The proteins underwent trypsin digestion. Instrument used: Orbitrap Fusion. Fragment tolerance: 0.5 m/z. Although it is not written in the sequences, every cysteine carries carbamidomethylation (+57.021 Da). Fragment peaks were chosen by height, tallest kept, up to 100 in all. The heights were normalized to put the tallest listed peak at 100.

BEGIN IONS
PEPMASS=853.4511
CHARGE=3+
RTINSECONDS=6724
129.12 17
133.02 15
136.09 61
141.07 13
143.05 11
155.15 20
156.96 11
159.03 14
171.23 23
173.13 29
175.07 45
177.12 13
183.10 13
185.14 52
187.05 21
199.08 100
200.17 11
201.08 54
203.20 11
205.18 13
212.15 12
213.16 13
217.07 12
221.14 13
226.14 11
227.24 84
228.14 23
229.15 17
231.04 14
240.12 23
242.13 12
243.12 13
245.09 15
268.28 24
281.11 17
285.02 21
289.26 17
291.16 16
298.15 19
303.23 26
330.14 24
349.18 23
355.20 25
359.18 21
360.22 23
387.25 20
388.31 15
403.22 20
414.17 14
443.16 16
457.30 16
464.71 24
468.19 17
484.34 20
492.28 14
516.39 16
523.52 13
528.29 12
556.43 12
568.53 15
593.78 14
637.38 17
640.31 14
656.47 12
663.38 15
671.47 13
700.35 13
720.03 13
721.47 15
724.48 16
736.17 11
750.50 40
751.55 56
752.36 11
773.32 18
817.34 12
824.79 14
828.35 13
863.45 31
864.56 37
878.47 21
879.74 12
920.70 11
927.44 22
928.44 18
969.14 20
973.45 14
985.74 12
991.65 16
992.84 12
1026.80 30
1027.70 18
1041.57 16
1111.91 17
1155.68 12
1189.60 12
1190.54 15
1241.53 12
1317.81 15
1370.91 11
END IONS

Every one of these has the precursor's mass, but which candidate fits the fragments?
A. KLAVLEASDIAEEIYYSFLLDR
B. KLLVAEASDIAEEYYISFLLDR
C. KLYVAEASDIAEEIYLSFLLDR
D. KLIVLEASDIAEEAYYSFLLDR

Candidate B, KLLVAEASDIAEEYYISFLLDR. How many b and y ions match? 14 for A, 16 for B, 13 for C and 11 for D.

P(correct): 99%
Fragment annotation:
* 175.07 = y1
* 403.22 = y3
* 516.39 = y4
* 663.38 = y5
* 750.50 = y6
* 863.45 = y7
* 1189.60 = y9
* 724.48 = y11++
* 242.13 = b2
* 355.20 = b3
* 927.44 = b9
* 556.43 = b11++
* 637.38 = b6-NH3
* 136.09 = immonium Y